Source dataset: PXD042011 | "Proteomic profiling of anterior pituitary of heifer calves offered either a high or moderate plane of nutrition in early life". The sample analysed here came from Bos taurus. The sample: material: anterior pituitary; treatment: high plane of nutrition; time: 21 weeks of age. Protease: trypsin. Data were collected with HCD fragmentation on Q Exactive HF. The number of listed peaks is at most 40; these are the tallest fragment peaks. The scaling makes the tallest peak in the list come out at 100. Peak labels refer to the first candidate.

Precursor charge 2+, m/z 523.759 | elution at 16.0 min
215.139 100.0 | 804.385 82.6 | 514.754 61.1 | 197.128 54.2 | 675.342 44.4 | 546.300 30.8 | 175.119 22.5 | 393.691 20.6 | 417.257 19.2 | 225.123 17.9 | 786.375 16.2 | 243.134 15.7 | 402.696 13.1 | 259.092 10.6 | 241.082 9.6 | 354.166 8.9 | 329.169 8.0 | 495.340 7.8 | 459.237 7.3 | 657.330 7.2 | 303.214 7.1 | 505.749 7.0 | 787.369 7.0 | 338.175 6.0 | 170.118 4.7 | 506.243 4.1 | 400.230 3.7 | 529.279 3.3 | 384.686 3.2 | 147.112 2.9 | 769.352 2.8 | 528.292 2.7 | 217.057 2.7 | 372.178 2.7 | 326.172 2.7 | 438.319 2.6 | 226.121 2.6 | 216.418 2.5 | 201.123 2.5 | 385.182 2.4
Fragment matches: y1 175.119; y3 417.257; y4 546.300; y5 675.342; y5^2 338.175; y7^2 459.237; b2 259.092; b3 372.178; y3-NH3 400.230; y4-H2O 528.292; y4-NH3 529.279; y5-H2O 657.330; y5-H2O^2 329.169; b2-H2O 241.082; b3-H2O 354.166; prec-H2O^2 514.754
What it could be:
#1 EEIEEKNR - 98%
PTMs: none | Formula: C42H71N13O18 | Calculated mass: 1045.5040 Da | Cleavages seen: 6 of 7 | Source protein: Rho-associated protein kinase 1 (ROCK1, Q8MIT6) | Protein positions: 272-279 | Species: Bos taurus | Neutral mass: 1045.503 Da | Stretches of unproven order: K6-N7